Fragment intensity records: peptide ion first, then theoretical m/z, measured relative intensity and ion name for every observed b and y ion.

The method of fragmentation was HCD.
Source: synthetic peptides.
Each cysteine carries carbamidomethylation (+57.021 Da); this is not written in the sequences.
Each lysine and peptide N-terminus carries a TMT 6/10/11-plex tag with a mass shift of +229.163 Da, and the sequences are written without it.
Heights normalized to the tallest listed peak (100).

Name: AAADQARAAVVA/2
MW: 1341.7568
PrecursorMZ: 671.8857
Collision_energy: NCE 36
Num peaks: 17
189.12 17 y2+
301.21 58 b1+
372.24 33 b2+
443.28 25 b3+
457.26 42 b7++
492.77 8 b8++
528.29 42 b9++
558.31 100 b4+
577.83 75 b10++
627.36 50 b11++
657.40 8 y7+
686.37 33 b5+
757.40 17 b6+
785.46 100 y8+
900.49 8 y9+
971.53 17 y10+
1042.56 33 y11+

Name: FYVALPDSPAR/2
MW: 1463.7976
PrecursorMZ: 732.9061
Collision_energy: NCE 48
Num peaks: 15
175.12 66 y1+
246.16 4 y2+
343.21 18 y3+
377.24 79 b1+
430.24 100 y4+
540.30 64 b2+
545.27 2 y5+
639.37 41 b3+
642.32 6 y6+
710.41 34 b4+
755.40 2 y7+
823.49 5 b5+
826.44 3 y8+
925.51 2 y9+
1088.57 2 y10+

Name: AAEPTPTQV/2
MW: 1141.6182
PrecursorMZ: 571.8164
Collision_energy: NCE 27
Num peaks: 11
246.14 15 y2+
301.21 1 b1+
347.19 2 y3+
372.24 2 b2+
444.25 36 y4+
501.29 17 b3+
545.29 2 y5+
598.34 2 b4+
642.35 2 y6+
699.39 100 b5+
897.49 18 b7+

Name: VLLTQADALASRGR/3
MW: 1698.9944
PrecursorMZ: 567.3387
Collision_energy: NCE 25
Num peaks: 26
175.12 3 y1+
232.14 3 y2+
273.66 2 y5++
329.24 9 b1+
330.20 2 y6++
365.72 100 y7++
423.23 2 y8++
442.32 5 b2+
458.75 2 y9++
475.27 2 y4+
522.78 2 y10++
546.31 7 y5+
555.41 12 b3+
573.30 3 y11++
629.85 4 y12++
656.45 8 b4+
659.39 4 y6+
686.39 15 y13++
730.43 3 y7+
763.45 8 b13++
784.51 5 b5+
845.46 2 y8+
855.55 3 b6+
916.50 2 y9+
970.58 41 b7+
1041.61 7 b8+

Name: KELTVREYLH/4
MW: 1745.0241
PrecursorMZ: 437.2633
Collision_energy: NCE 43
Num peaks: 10
156.08 100 y1+
269.16 4 y2+
294.22 9 b1++
358.74 26 b2++
395.93 16 b6+++
415.28 12 b3++
438.94 7 b7+++
465.80 11 b4++
493.30 3 b8+++
515.34 6 b5++

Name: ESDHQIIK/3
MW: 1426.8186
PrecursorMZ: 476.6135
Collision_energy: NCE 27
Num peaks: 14
245.18 4 y2++
349.67 12 b4++
365.75 5 y4++
376.28 33 y1+
413.70 100 b5++
434.28 6 y5++
470.24 44 b6++
489.36 71 y2+
526.78 7 b7++
561.27 6 b3+
602.44 41 y3+
698.33 24 b4+
730.50 6 y4+
826.39 3 b5+

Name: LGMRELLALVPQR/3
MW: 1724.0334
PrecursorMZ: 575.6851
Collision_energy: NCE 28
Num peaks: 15
175.12 58 y1+
343.25 8 b1+
344.21 33 b4++
400.23 42 y3+
408.73 17 b5++
465.28 17 b6++
499.30 8 y4+
521.82 17 b7++
557.34 33 b8++
612.38 25 y5+
613.88 50 b9++
663.41 100 b10++
683.42 25 y6+
691.90 17 y12++
775.97 42 b12++

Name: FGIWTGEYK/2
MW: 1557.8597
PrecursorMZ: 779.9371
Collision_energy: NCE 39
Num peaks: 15
376.28 54 y1+
377.24 50 b1+
434.26 100 b2+
539.34 62 y2+
547.34 97 b3+
668.38 11 y3+
725.40 57 y4+
733.42 37 b4+
826.45 59 y5+
834.47 24 b5+
891.49 10 b6+
1012.53 58 y6+
1020.54 30 b7+
1125.61 9 y7+
1182.64 26 y8+

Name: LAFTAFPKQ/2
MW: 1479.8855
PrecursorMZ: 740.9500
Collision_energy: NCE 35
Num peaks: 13
343.25 54 b1+
414.29 42 b2+
561.36 18 b3+
601.39 100 y3+
662.41 24 b4+
667.92 24 b8++
733.44 39 b5+
748.46 25 y4+
819.49 19 y5+
880.51 40 b6+
920.54 19 y6+
1067.61 20 y7+
1138.65 21 y8+